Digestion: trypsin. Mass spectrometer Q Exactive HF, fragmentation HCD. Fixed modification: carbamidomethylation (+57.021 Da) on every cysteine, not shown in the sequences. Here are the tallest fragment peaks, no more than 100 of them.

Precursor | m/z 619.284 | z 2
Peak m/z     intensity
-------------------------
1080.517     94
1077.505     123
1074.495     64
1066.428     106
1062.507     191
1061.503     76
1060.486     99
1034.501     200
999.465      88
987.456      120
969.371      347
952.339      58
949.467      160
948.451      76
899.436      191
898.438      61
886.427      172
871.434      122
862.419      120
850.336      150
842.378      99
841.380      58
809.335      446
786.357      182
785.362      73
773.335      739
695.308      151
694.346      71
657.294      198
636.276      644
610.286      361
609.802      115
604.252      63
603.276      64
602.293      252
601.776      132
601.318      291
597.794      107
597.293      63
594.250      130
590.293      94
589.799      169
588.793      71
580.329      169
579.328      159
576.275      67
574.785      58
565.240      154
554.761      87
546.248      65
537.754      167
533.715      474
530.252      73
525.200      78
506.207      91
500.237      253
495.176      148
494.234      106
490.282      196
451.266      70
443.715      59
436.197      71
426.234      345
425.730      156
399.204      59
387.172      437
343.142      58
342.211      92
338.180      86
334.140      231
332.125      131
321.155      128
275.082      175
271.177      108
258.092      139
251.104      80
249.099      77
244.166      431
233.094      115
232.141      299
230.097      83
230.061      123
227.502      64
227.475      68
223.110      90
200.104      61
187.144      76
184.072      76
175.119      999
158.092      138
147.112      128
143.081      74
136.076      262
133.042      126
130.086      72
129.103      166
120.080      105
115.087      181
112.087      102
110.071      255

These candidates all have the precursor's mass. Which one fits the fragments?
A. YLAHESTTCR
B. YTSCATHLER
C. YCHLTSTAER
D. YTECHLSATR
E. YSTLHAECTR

Answer: E

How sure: 99%
Peak identities:
imm(H): 110.071
imm(R-NH3): 112.087
imm(C(cam)): 133.042
imm(Y): 136.076
y1-NH3+: 158.092
y1+: 175.119
a2+: 223.110
b2-H2O+: 233.094
b2+: 251.104
b3-H2O+: 334.140
y6++: 387.172
y3+: 436.197
y7++: 443.715
y8++: 494.234
y9++: 537.754
y4+: 565.240
b5+: 602.293
precursor-H2O++: 610.286
y5+: 636.276
y6+: 773.335
y7+: 886.427
y8+: 987.456
y9+: 1074.495
Likely interfering peptide: GDPCNTVCCR/2 at m/z 619.74, with y4+ 594.250, y6+ 809.335, y7+ 969.371, y8+ 1066.428